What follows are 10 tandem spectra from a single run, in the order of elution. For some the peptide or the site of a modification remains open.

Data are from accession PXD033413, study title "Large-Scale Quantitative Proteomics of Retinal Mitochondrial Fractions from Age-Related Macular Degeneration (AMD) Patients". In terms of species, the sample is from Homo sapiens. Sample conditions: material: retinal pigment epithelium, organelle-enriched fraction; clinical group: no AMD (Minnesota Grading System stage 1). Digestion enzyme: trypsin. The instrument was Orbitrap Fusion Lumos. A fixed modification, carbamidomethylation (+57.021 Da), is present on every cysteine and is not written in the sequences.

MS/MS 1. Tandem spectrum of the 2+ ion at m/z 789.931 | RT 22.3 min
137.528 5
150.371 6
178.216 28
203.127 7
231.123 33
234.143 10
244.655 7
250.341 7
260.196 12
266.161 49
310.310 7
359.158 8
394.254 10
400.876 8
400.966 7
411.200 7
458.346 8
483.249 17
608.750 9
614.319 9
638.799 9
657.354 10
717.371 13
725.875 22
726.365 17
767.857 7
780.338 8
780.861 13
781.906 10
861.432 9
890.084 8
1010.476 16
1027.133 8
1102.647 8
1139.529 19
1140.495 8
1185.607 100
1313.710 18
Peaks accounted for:
| m/z | ion |
|---|---|
| 260.20 | y2 |
| 266.16 | b2 |
| 394.25 | b3 |
| 657.35 | y11^2 |
| 717.37 | y12-NH3^2 |
| 861.43 | y7 |
| 1185.61 | y10 |
| 1313.71 | y11 |
Candidate: KHKPQVSQQEELK
Assignment confidence: very likely

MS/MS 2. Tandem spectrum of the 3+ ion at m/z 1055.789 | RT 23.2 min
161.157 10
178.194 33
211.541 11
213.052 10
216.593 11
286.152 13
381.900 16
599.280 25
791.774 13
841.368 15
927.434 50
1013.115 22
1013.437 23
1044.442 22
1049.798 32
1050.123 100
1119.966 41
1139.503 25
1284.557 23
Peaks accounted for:
| m/z | ion |
|---|---|
| 286.15 | b2 |
| 599.28 | b5 |
| 841.37 | b16^2 |
| 927.43 | y9 |
| 1049.80 | parent-H2O^3 |
| 1050.12 | parent-NH3^3 |
| 1119.97 | b21^2 |
| 1139.50 | y11 |
Candidate: ERSPEGPREEEAAGGEEESPDSSPHGEASR
Assignment confidence: toss-up

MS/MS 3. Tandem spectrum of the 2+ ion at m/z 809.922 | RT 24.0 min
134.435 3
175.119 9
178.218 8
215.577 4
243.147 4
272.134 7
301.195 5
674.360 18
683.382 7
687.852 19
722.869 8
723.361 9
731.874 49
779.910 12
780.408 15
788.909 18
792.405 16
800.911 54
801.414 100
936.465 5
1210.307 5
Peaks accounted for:
| m/z | ion |
|---|---|
| 175.12 | y1 |
| 272.13 | b2 |
| 674.36 | y14^2 |
| 683.38 | y7 |
| 722.87 | b15^2 |
| 723.36 | y15-NH3^2 |
| 731.87 | y15^2 |
| 800.91 | parent-H2O^2 |
| 801.41 | parent-NH3^2 |
| 936.47 | b9 |
Candidate: RDAGGPRPESPVPAGR
Assignment confidence: very likely

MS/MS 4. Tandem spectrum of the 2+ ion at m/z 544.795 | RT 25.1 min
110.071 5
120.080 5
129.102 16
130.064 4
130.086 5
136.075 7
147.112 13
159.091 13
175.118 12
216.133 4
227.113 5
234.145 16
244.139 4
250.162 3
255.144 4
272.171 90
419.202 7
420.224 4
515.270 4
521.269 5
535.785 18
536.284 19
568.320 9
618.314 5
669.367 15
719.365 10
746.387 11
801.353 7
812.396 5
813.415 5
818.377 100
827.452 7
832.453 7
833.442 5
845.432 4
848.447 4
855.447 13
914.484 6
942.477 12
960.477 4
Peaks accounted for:
| m/z | ion |
|---|---|
| 129.10 | y1-H2O |
| 130.09 | y1-NH3 |
| 147.11 | y1 |
| 159.09 | imm W |
| 216.13 | y2-H2O |
| 227.11 | b2-NH3 |
| 234.15 | y2 |
| 244.14 | b2 |
| 420.22 | y3 |
| 521.27 | y4 |
| 535.79 | parent-H2O^2 |
| 536.28 | parent-NH3^2 |
| 568.32 | b5 |
| 669.37 | b6 |
| 746.39 | y6 |
| 827.45 | a7 |
| 855.45 | b7 |
| 914.48 | a8 |
| 942.48 | b8 |
Candidate: SRVPQTWSK
Assignment confidence: near certain

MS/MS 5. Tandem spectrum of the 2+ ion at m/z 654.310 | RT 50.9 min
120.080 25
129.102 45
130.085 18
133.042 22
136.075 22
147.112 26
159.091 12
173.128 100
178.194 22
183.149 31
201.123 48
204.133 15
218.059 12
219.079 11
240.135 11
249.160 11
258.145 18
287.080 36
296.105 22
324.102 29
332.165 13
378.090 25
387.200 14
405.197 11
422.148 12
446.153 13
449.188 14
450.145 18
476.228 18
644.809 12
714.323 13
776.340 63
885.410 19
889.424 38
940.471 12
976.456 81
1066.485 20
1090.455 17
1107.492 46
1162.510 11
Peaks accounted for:
| m/z | ion |
|---|---|
| 129.10 | y1-H2O |
| 130.09 | y1-NH3 |
| 147.11 | y1 |
| 173.13 | a2 |
| 201.12 | b2 |
| 219.08 | int MS |
| 258.15 | y2-H2O |
| 332.17 | b3 |
| 405.20 | y3 |
| 776.34 | y7 |
| 885.41 | b9-H2O |
| 889.42 | y8 |
| 976.46 | y9 |
| 1107.49 | y10 |
Candidate: SLMSLGNEAEEK
Assignment confidence: near certain

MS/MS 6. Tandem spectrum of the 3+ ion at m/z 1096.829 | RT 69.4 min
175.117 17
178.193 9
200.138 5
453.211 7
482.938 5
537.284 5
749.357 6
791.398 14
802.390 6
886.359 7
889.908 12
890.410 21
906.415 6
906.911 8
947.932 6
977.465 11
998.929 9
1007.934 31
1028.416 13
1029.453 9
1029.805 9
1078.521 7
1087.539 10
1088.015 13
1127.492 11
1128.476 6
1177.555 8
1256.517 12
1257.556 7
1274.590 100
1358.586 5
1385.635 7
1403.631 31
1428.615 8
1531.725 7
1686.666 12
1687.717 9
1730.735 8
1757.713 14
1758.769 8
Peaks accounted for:
| m/z | ion |
|---|---|
| 175.12 | y1 |
| 200.14 | int AK |
| 791.40 | y6 |
| 886.36 | b8 |
| 906.42 | y7 |
| 977.47 | y8 |
| 998.93 | b19-H2O^2 |
| 1007.93 | b19^2 |
| 1028.42 | b10 |
| 1127.49 | b11 |
| 1177.56 | y10 |
| 1256.52 | b12 |
| 1257.56 | y11-NH3 |
| 1274.59 | y11 |
| 1385.64 | y12-H2O |
| 1403.63 | y12 |
| 1428.62 | b14 |
| 1531.73 | y13 |
| 1686.67 | b16 |
| 1757.71 | b17 |
Candidate: SDEPARDDAAVETAEEAKEPAEADITELCR
Assignment confidence: very likely

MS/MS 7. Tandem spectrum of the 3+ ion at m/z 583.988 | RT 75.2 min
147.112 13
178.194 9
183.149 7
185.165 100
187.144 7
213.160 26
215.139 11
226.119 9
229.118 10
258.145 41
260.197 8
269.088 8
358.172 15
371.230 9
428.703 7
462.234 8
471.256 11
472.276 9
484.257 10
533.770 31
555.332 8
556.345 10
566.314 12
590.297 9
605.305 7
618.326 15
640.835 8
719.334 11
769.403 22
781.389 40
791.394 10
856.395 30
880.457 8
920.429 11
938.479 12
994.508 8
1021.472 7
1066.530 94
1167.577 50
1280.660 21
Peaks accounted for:
| m/z | ion |
|---|---|
| 147.11 | y1 |
| 185.17 | a2 |
| 187.14 | int IT-CO |
| 213.16 | b2 |
| 215.14 | int IT |
| 258.15 | y2-H2O |
| 371.23 | int SGII |
| 428.70 | y6^2 |
| 462.23 | y3 |
| 484.26 | y12^3 |
| 533.77 | y8^2 |
| 590.30 | y4 |
| 605.31 | int PIHEQ |
| 640.84 | y10^2 |
| 719.33 | y5 |
| 769.40 | y13^2 |
| 856.40 | y6 |
| 1066.53 | y8 |
| 1167.58 | y9 |
| 1280.66 | y10 |
Candidate: IVSGIITPIHEQWEK
Assignment confidence: near certain

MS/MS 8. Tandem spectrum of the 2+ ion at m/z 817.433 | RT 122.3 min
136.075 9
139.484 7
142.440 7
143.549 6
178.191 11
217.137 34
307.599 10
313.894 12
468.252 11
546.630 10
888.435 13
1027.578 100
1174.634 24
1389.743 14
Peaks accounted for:
| m/z | ion |
|---|---|
| 217.14 | a2 |
| 1027.58 | y9 |
| 1174.63 | y10 |
| 1389.74 | y13 |
Candidate: MLGSAFPETVNNLLK
Assignment confidence: toss-up

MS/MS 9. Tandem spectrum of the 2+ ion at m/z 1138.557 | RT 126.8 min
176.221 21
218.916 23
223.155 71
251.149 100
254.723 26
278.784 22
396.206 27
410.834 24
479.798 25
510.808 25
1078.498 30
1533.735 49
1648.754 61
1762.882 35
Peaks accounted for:
| m/z | ion |
|---|---|
| 223.16 | a2 |
| 251.15 | b2 |
| 396.21 | b3-H2O |
| 1078.50 | y9 |
| 1533.74 | y14 |
| 1648.75 | y15 |
Candidate: HLYTLDGGDIINALCFSPNR
Assignment confidence: toss-up

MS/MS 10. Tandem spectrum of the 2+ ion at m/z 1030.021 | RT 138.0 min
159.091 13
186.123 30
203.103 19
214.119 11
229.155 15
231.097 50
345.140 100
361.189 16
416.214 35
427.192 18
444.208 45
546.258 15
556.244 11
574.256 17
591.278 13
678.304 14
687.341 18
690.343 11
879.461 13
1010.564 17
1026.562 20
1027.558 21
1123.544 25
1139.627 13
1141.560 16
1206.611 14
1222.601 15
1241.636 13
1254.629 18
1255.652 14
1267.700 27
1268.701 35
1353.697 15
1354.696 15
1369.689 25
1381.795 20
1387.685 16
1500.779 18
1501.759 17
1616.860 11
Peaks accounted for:
| m/z | ion |
|---|---|
| 1123.54 | y11 |
| 1222.60 | y12 |
| 1354.70 | b12 |
Candidate: VVDTRHEVTAVFAADAMAR
Assignment confidence: toss-up